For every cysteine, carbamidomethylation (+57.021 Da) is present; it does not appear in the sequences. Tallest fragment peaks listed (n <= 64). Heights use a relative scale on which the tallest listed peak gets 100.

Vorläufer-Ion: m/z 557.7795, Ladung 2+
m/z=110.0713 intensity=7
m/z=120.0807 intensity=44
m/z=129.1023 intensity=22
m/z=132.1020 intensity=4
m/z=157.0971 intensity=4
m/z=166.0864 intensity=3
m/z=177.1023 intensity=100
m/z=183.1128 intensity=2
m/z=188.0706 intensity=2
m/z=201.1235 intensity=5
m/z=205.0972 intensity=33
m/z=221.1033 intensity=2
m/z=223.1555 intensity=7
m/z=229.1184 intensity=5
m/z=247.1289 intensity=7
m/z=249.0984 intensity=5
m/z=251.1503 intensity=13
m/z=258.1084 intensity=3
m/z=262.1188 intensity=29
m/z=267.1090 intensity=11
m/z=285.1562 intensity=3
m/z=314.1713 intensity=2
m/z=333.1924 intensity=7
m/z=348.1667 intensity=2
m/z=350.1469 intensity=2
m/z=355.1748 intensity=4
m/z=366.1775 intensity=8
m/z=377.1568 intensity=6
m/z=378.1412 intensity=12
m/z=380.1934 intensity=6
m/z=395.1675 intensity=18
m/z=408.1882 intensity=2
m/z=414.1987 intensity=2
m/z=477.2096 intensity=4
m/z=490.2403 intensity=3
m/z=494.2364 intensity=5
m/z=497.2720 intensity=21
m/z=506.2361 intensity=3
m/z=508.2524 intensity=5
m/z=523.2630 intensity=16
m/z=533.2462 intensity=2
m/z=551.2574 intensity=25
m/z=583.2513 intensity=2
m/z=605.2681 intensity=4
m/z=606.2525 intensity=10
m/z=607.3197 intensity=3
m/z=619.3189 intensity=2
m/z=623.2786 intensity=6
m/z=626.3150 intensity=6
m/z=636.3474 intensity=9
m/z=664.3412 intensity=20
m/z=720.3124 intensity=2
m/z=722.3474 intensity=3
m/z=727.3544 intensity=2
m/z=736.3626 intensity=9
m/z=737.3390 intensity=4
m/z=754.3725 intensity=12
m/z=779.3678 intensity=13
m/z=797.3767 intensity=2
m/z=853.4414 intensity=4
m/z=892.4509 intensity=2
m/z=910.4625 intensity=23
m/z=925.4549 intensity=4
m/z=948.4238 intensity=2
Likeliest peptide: GFGVQEHIDL 0.98
Mods: none
Formula: C50H75N13O16
Calculated mass: 1113.5455 Da
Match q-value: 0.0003
Order not fixed by the main ion series: G1-F2, H7-I8
Fragment annotation:
m/z 132.1020: y1
m/z 247.1289: y2
m/z 497.2720: y4
m/z 626.3150: y5
m/z 754.3725: y6
m/z 853.4414: y7
m/z 910.4625: y8
m/z 205.0972: b2
m/z 262.1188: b3
m/z 229.1184: y2-H2O
m/z 736.3626: y6-H2O
m/z 892.4509: y8-H2O
m/z 737.3390: b7-H2O
m/z 177.1023: a2
m/z 129.1023: GV-CO internal
m/z 157.0971: GV internal
m/z 223.1555: HI-CO internal
m/z 249.0984: EH-H2O internal
m/z 251.1503: HI internal
m/z 258.1084: QE internal
m/z 267.1090: EH internal
m/z 285.1562: GVQ internal
m/z 366.1775: HID internal
m/z 377.1568: QEH-H2O internal
m/z 380.1934: EHI internal
m/z 395.1675: QEH internal
m/z 414.1987: GVQE internal
m/z 494.2364: VQEH internal
m/z 508.2524: QEHI internal
m/z 110.0713: imm(H)
m/z 120.0807: imm(F)

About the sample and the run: The sample was obtained from Caenorhabditis elegans. The sample: strain: syp-4::ha(ie29); gfp::cosa-1(meIs8); genotype: HA-tagged SYP-4, GFP-tagged COSA-1; material: meiotic nuclei from germline; time: young adult (48 hours after L1); medium: peptone-enriched nematode growth medium with E. coli OP50; treatment: bait: anti-HA antibody (SYP-4::HA); extract: anti-HA immunoprecipitation, in-gel digestion. Proteolysis: chymotrypsin.